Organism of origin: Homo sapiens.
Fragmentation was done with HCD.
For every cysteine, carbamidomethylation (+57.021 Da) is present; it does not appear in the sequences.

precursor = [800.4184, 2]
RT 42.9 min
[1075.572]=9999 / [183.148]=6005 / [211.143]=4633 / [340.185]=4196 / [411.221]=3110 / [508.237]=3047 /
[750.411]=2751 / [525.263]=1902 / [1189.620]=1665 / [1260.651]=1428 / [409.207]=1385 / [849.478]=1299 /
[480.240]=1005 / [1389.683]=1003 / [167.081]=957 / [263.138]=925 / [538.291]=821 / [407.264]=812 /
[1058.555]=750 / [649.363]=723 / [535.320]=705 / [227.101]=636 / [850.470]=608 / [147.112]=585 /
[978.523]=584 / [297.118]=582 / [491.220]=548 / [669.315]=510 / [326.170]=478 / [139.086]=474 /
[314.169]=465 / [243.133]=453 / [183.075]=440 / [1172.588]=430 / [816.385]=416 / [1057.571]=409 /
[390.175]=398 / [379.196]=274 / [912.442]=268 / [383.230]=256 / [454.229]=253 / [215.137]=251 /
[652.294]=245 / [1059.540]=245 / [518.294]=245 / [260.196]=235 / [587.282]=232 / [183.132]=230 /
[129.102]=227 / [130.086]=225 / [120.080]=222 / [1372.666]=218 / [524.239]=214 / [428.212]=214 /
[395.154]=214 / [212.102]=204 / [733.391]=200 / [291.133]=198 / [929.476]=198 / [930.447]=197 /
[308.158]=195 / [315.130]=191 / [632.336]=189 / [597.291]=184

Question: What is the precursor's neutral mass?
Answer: With 1.00728 as the proton mass, (m/z − 1.00728) × 2 = 1598.822 Da.

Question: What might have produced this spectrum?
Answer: PLEANPEVTNQFLK (prob. 0.99)

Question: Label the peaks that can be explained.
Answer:
- y1+, 147.112
- y2+, 260.196
- y3+, 407.264
- y4+, 535.320
- y5+, 649.363
- y6+, 750.411
- y7+, 849.478
- y8+, 978.523
- y9+, 1075.572
- y9++, 538.291
- y10+, 1189.620
- y11+, 1260.651
- y12+, 1389.683
- b2+, 211.143
- b3+, 340.185
- b4+, 411.221
- b5+, 525.263
- y1-H2O+, 129.102
- y1-NH3+, 130.086
- y4-NH3+, 518.294
- y5-NH3+, 632.336
- y9-H2O+, 1057.571
- y9-NH3+, 1058.555
- y10-NH3+, 1172.588
- y12-NH3+, 1372.666
- b5-NH3+, 508.237
- a2+, 183.148
- a4+, 383.230
- internal NP, 212.102
- internal LE-CO, 215.137
- internal PE, 227.101
- internal LE, 243.133
- internal EAN-H2O, 297.118
- internal PEV-H2O, 308.158
- internal LEA, 314.169
- internal EAN, 315.130
- internal PEV, 326.170
- internal NQF, 390.175
- internal LEAN, 428.212
- internal TNQF, 491.220
- internal PEVTNQ, 669.315
- immonium F, 120.080

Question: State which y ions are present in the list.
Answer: y1, y2, y3, y4, y5, y6, y7, y8, y9, y10, y11 and y12.

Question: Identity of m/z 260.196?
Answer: m/z: 260.196 | Ion: y2+ | Description: the last 2 residues (LK), charge 1+

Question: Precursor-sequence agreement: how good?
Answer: Computed m/z 800.4225, giving -5.1 ppm error.

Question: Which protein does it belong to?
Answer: Ubiquitin carboxyl-terminal hydrolase isozyme L3 (UCHL3, P15374), residues 8 to 21.